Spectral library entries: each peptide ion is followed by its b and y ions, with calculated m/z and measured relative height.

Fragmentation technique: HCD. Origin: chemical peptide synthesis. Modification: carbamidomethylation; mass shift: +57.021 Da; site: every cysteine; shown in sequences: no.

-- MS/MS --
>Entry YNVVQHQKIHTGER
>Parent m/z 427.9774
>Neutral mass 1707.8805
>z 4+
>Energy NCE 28
M/Z | relative abundance (%) | label
:-: | :-: | :-:
175.119 | 10 | y(1)
181.095 | 4 | y(3)++
278.114 | 38 | b(2)
300.148 | 13 | y(5)++
323.514 | 2 | y(8)+++
356.690 | 7 | y(6)++
361.183 | 13 | y(3)
369.200 | 14 | y(9)+++
377.182 | 4 | b(3)
411.886 | 12 | y(10)+++
420.738 | 10 | y(7)++
444.909 | 70 | y(11)+++
462.231 | 34 | y(4)
476.250 | 20 | b(4)
477.932 | 100 | y(12)+++
484.767 | 12 | y(8)++
499.264 | 2 | b(8)++
515.946 | 98 | y(13)+++
553.297 | 62 | y(9)++
599.290 | 31 | y(5)
617.326 | 28 | y(10)++
666.860 | 70 | y(11)++
712.374 | 12 | y(6)
716.394 | 3 | y(12)++
840.469 | 8 | y(7)
968.527 | 8 | y(8)

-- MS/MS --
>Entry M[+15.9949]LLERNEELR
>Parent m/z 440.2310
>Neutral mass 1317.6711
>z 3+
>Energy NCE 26
M/Z | relative abundance (%) | label
:-: | :-: | :-:
175.119 | 4 | y(1)
261.127 | 6 | b(2)
288.203 | 17 | y(2)
374.211 | 4 | b(3)
408.720 | 8 | y(6)++
417.246 | 5 | y(3)
473.241 | 35 | y(7)++
529.783 | 100 | y(8)++
546.288 | 2 | y(4)
586.325 | 31 | y(9)++
660.331 | 2 | y(5)

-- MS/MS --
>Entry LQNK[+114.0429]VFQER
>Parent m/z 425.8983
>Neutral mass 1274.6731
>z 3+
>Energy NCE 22
M/Z | relative abundance (%) | label
:-: | :-: | :-:
175.119 | 5 | y(1)
216.614 | 1 | y(3)++
242.150 | 16 | b(2)
290.148 | 13 | y(4)++
299.669 | 7 | b(4)++
304.162 | 9 | y(2)
339.682 | 2 | y(5)++
349.203 | 4 | b(5)++
356.193 | 2 | b(3)
422.737 | 3 | b(6)++
432.220 | 48 | y(3)
460.751 | 5 | y(6)++
517.773 | 14 | y(7)++
579.289 | 100 | y(4)
598.331 | 12 | b(4)
678.357 | 16 | y(5)
697.399 | 17 | b(5)

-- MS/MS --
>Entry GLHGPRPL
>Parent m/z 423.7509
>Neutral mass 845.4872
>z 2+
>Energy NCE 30
M/Z | relative abundance (%) | label
:-: | :-: | :-:
171.113 | 2 | b(2)
229.155 | 8 | y(2)
308.172 | 16 | b(3)
309.677 | 2 | b(6)++
338.698 | 96 | y(6)++
365.193 | 4 | b(4)
385.256 | 1 | y(3)
395.240 | 2 | y(7)++
482.309 | 26 | y(4)
539.330 | 100 | y(5)
618.347 | 2 | b(6)
676.389 | 23 | y(6)

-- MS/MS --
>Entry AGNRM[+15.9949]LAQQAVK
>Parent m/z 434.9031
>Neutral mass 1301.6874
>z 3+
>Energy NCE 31
M/Z | relative abundance (%) | label
:-: | :-: | :-:
129.066 | 19 | b(2)
147.113 | 45 | y(1)
200.109 | 23 | b(4)++
246.181 | 30 | y(2)
273.626 | 19 | b(5)++
317.218 | 21 | y(3)
330.168 | 19 | b(6)++
365.687 | 9 | b(7)++
399.210 | 23 | b(4)
429.716 | 11 | b(8)++
445.277 | 23 | y(4)
452.750 | 21 | y(8)++
493.745 | 11 | b(9)++
530.800 | 11 | y(9)++
546.245 | 25 | b(5)
573.336 | 81 | y(5)
587.822 | 28 | y(10)++
616.332 | 100 | y(11)++
644.373 | 57 | y(6)
659.329 | 28 | b(6)
730.366 | 19 | b(7)
858.425 | 9 | b(8)

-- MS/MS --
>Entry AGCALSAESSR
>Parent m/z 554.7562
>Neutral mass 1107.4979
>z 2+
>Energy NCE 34
M/Z | relative abundance (%) | label
:-: | :-: | :-:
129.066 | 5 | b(2)
175.119 | 5 | y(1)
262.151 | 2 | y(2)
289.096 | 39 | b(3)
349.183 | 13 | y(3)
360.134 | 12 | b(4)
473.218 | 3 | b(5)
478.226 | 11 | y(4)
490.727 | 2 | y(9)++
549.263 | 27 | y(5)
636.295 | 100 | y(6)
749.379 | 64 | y(7)
820.416 | 44 | y(8)
980.447 | 3 | y(9)
1037.468 | 1 | y(10)

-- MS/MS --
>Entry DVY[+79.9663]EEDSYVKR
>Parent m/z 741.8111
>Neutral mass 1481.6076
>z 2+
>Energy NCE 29
M/Z | relative abundance (%) | label
:-: | :-: | :-:
175.119 | 21 | y(1)
215.103 | 25 | b(2)
303.214 | 19 | y(2)
402.282 | 12 | y(3)
448.727 | 3 | y(7)++
458.132 | 38 | b(3)
513.249 | 4 | y(8)++
565.346 | 10 | y(4)
587.175 | 15 | b(4)
634.763 | 100 | y(9)++
652.378 | 44 | y(5)
684.298 | 29 | y(10)++
716.217 | 7 | b(5)
767.405 | 36 | y(6)
831.244 | 7 | b(6)
896.447 | 42 | y(7)
918.276 | 3 | b(7)
1025.490 | 50 | y(8)
1081.340 | 2 | b(8)
1180.408 | 1 | b(9)
1268.520 | 64 | y(9)

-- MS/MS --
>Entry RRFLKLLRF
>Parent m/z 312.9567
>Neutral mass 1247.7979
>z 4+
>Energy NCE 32
M/Z | relative abundance (%) | label
:-: | :-: | :-:
157.108 | 30 | b(2)++
166.086 | 4 | y(1)
230.643 | 30 | b(3)++
272.185 | 10 | b(6)+++
287.185 | 25 | b(4)++
313.210 | 10 | b(2)
322.187 | 38 | y(2)
351.232 | 72 | b(5)++
361.914 | 2 | b(8)+++
407.774 | 2 | b(6)++
435.271 | 100 | y(3)
460.278 | 2 | b(3)
464.316 | 1 | b(7)++
548.355 | 33 | y(4)
573.362 | 7 | b(4)
676.450 | 3 | y(5)
701.457 | 3 | b(5)

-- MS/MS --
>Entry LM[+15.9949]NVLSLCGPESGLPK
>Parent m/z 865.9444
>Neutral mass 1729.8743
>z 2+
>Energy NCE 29
M/Z | relative abundance (%) | label
:-: | :-: | :-:
147.113 | 2 | y(1)
244.166 | 39 | y(2)
261.127 | 39 | b(2)
357.250 | 3 | y(3)
375.170 | 46 | b(3)
414.271 | 6 | y(4)
474.238 | 57 | b(4)
501.303 | 13 | y(5)
587.322 | 12 | b(5)
629.329 | 2 | y(12)++
674.354 | 5 | b(6)
727.398 | 14 | y(7)
784.420 | 41 | y(8)
787.438 | 4 | b(7)
944.451 | 56 | y(9)
1057.535 | 36 | y(10)
1144.567 | 100 | y(11)
1257.651 | 92 | y(12)
1356.719 | 12 | y(13)
1470.762 | 30 | y(14)
1487.723 | 2 | b(14)